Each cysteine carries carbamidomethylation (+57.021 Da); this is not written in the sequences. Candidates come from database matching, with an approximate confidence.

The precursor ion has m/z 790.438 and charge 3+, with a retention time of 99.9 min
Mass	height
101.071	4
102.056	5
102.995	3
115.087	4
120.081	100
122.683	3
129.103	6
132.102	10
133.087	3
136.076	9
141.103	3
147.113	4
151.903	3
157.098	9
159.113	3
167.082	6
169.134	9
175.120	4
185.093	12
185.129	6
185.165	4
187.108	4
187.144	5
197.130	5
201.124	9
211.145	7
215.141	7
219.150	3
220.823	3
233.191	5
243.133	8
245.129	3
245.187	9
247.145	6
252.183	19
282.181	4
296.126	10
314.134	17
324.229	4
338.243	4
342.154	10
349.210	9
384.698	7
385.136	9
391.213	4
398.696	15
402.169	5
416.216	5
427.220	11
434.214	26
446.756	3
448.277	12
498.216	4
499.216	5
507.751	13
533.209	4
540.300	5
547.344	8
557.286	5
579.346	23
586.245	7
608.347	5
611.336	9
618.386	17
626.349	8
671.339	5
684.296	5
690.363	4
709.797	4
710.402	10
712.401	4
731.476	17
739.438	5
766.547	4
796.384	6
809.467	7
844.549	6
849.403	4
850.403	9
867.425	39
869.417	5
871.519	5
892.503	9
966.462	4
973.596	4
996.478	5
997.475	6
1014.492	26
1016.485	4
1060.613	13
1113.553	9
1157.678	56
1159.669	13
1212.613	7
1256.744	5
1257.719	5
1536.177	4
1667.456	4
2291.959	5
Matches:
#1 SPAESNPLAFVVPSELIAVVTTK (prob. 90%)
Formula: C108H177N25O34
Neutral mass: 2368.292 Da
Stretches of unproven order: S1-P2, A3-N6, P7-L8
Peak labels: immonium E at 102.056, immonium F at 120.081, y1-H2O at 129.103, y1 at 147.113, a2 at 157.098, b2-H2O at 167.082, int VP-CO at 169.134, b2 at 185.093, int LA at 185.129, int VP at 197.130, int VT at 201.124, int PL at 211.145, int EL-CO at 215.141, int FV-CO at 219.150, int EL at 243.133, int FV at 247.145, int PLA at 282.181, int PSE-H2O at 296.126, int PSE at 314.134, y3 at 349.210, int PSEL at 427.220, y4 at 448.277, int PAESN at 499.216, int PSELI at 540.300, y5 at 547.344, y11++ at 579.346, b6 at 586.245, y6 at 618.386, y7 at 731.476, b8 at 796.384, y8 at 844.549, b9-H2O at 849.403, b9-NH3 at 850.403, b9 at 867.425, y9 at 973.596, b10-H2O at 996.478, b10-NH3 at 997.475, b10 at 1014.492, y10 at 1060.613, b11 at 1113.553, y11 at 1157.678, b12 at 1212.613, y12 at 1256.744

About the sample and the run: The sample was prepared from Marchantia polymorpha. The study sets up miniTurbo-based proximity biotin labelling in the liverwort Marchantia polymorpha, using the plasma membrane SNARE proteins MpSYP12A and MpSYP13B as baits. Streptavidin pulldowns are compared with a Myc co-immunoprecipitation approach to identify candidate interactors of each SNARE. Peptides were generated by digestion with trypsin. Instrument and fragmentation method: Q Exactive, HCD.